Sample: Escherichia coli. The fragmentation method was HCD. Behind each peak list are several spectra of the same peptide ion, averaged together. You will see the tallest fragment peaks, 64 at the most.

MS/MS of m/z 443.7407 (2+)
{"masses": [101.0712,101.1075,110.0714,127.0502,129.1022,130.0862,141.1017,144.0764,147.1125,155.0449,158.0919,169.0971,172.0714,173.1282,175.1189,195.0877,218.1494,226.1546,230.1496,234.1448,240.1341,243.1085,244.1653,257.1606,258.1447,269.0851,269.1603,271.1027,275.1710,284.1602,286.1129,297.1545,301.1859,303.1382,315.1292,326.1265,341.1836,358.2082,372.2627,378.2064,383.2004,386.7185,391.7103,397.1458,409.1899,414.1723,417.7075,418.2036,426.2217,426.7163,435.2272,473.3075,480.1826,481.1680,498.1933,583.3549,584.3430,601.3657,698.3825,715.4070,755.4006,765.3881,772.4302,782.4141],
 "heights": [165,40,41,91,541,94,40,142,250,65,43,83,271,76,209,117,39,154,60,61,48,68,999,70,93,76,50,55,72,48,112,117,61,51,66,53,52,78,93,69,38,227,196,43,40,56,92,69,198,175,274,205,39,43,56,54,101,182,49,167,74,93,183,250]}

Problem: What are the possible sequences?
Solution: NGNQTKPK
ID confidence: 99%

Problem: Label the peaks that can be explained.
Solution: 101.07: imm(Q), 101.11: imm(K), 129.10: y1-H2O, 130.09: y1-NH3, 144.08: a2, 147.11: y1, 155.04: b2-NH3, 172.07: b2, 226.15: y2-H2O, 230.15: internal TK, 243.11: internal NQ, 244.17: y2, 269.09: b3-NH3, 286.11: b3, 301.19: y5++, 358.21: y6++, 372.26: y3, 378.21: y7-NH3++, 386.72: y7++, 397.15: b4-NH3, 414.17: b4, 435.23: precursor-NH3++, 473.31: y4, 498.19: b5-NH3, 583.35: y5-H2O, 584.34: y5-NH3, 601.37: y5, 698.38: y6-NH3, 715.41: y6, 755.40: y7-NH3, 772.43: y7

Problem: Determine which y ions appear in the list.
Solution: y1, y2, y3, y4, y5, y6 and y7.